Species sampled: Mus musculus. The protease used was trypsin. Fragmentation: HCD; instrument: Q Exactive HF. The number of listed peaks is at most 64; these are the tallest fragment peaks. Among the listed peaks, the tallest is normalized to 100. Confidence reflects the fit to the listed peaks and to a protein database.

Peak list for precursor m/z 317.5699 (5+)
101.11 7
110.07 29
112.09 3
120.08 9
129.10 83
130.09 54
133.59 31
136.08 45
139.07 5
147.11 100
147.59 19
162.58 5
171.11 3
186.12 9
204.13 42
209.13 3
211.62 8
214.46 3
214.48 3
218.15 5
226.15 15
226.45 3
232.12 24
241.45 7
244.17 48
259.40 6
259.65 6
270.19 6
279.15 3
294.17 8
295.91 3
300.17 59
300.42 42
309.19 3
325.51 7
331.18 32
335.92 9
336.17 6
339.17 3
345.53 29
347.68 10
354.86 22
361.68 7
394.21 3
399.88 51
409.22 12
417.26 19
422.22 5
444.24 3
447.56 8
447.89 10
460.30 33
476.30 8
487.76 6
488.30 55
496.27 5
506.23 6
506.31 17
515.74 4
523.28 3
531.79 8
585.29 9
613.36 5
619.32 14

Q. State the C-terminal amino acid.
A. Lysine (K)

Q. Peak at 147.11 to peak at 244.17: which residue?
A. Observed difference: 97.06. Matching residue: proline (P). Residue mass: 97.05.

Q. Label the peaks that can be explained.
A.
147.11 → y1 +K
244.17 → y2 +P
294.17 → b2 +RH
147.59 → b2^2
422.22 → b3 +Q
211.62 → b3^2
585.29 → b4 +Y
361.68 → b5^2 +H
241.45 → b5^3
279.15 → b6^3 +I
496.27 → b7^2 +R
331.18 → b7^3
531.79 → b8^2 +A
354.86 → b8^3
409.22 → b9^3 +Y
447.56 → b10^3 +D
129.10 → y1-H2O
130.09 → y1-NH3
226.15 → y2-H2O
139.07 → b2-NH3^2
487.76 → b7-NH3^2
523.28 → b8-NH3^2
506.23 → int RAYD
101.11 → imm K
110.07 → imm H
112.09 → imm R-NH3
136.08 → imm Y
447.89 → b10^3+i

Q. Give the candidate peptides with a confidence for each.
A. RHQYHIRAYDPK
Probability correct: 99%
Alternatives: none close

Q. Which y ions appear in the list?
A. y1 and y2.

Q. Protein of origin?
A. Glutamine synthetase (Glul, P15105), residues 280 to 291.

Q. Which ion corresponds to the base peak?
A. The peak at m/z 147.11 belongs to y1, i.e. the last residue (K), charge 1+.

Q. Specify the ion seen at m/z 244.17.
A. m/z 244.17, ion y2, the last 2 residues (PK), charge 1+.